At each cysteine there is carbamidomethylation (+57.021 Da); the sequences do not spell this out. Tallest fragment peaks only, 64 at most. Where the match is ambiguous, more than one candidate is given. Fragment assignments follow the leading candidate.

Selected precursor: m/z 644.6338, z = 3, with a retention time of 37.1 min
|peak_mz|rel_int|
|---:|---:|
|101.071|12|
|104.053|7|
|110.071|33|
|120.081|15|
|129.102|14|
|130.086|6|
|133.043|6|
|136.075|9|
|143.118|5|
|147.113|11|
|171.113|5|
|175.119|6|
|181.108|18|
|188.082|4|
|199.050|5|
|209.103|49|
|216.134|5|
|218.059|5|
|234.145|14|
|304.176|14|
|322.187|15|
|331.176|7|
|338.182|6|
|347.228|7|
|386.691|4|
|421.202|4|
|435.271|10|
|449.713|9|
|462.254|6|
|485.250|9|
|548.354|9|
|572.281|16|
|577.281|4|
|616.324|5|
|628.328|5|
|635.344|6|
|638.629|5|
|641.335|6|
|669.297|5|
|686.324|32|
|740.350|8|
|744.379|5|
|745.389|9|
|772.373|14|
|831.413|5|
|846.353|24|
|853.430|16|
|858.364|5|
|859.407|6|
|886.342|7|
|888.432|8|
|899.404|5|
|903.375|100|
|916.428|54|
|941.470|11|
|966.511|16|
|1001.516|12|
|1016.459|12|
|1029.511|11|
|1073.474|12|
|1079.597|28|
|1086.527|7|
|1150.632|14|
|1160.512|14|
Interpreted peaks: y2 +RY = 338.182, y3 +F = 485.250, y4 +S = 572.281, y5 +N = 686.324, y6 +C = 846.353, y7 +G = 903.375, y8 +L = 1016.459, y9 +G = 1073.474, y10 +S = 1160.512, b7 = 772.373, b7++ = 386.691, b8 +S = 859.407, b9 +G = 916.428, b10 +L = 1029.511, b11 +G = 1086.527, y5-NH3 = 669.297, y7-NH3 = 886.342, b8-H2O++ = 421.202, b9-NH3 = 899.404, b9-H2O++ = 449.713, a7 = 744.379, a8 = 831.413, a9 = 888.432, a10 = 1001.516, precursor-H2O+++ = 638.629, int. IG-CO = 143.118, int. IG = 171.113, int. GC = 218.059, int. FR = 304.176, imm. Q = 101.071, imm. M = 104.053, imm. F = 120.081, imm. C(cam) = 133.043, imm. Y = 136.075
Assignment: MDRIGAQSGLGCNSFRY
Assignment confidence: 99%
Alternatives: nothing close
Modified residues: only the fixed ones | Chemical formula: C80H126N26O26S2 | Theoretical neutral mass: 1930.8778 Da | Bond coverage: 9 of 16 | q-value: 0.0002 | Source protein: Natriuretic peptides A (NPPA, P01160) | Protein positions: 135-151 | Neutral mass: 1930.880 Da | Order not fixed by the main ion series: M1-Q7, R16-Y17

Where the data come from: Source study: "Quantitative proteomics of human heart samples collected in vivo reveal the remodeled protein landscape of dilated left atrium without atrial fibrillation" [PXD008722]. The analysed material came from Homo sapiens. Sample conditions: material: right atrium biopsy; clinical group: mitral valve regurgitation; fraction: 9. Cleavage enzyme: trypsin. Mass spectrometer: Q Exactive. Fragmentation method: HCD.